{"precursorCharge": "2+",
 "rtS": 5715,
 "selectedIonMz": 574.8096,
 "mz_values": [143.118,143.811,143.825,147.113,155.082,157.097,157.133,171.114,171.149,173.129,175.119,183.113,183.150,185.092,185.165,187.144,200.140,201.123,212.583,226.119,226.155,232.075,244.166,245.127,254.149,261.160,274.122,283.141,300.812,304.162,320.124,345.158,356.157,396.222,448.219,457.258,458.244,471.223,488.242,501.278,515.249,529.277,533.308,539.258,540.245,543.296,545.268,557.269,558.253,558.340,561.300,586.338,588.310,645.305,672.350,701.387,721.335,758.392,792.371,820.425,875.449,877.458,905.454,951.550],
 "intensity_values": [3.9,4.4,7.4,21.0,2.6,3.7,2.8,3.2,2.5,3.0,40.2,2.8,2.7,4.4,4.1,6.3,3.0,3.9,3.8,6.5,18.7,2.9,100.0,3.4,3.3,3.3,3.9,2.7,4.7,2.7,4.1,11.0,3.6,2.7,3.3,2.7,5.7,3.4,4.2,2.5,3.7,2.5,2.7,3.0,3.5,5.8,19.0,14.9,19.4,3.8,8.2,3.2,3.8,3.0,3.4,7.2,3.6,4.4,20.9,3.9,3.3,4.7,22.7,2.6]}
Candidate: FGDKLC(+57.02)AIPK, 99%
PTMs: carbamidomethylation on C6 | Elemental formula: C52H85N13O14S | Intensity explained: 48% | Backbone bonds with an ion: 8 of 9 | Specificity: one end was not made by the enzyme
Interpreted peaks: 147.113 y1 | 244.166 y2 | 501.278 y9^2 | 320.124 b3 | 448.219 b4 | 561.300 b5 | 721.335 b6 | 792.371 b7 | 905.454 b8 | 226.155 y2-18 | 543.296 b5-18 | 533.308 a5 | 877.458 a8 | 345.158 int LC(+57.02)A | 458.244 int LC(+57.02)AI

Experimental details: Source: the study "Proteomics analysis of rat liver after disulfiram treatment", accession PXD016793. The sample material stems from Rattus norvegicus. Sample details: strain: Sprague-Dawley; material: liver; treatment: disulfiram; dose: 100 mg/kg body weight; medium: standard diet; time: 12 weeks. Digestion enzyme: trypsin. Mass spectrometer: Q Exactive. Fragmentation method: HCD.